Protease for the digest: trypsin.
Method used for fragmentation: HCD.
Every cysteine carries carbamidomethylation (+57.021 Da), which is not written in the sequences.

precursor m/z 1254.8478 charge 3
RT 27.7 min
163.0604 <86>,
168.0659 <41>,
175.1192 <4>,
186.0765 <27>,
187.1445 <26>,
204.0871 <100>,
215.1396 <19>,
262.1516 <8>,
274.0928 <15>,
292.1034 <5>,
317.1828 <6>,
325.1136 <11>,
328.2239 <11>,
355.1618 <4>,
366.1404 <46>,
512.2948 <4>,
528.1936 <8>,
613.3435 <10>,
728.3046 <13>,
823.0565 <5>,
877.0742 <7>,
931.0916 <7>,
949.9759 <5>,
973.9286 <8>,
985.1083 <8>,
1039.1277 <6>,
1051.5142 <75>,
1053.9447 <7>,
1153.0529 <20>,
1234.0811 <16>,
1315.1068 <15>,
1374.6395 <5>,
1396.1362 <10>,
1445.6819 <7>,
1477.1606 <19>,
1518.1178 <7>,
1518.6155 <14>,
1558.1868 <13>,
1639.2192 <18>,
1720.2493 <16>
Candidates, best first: no peptide assigned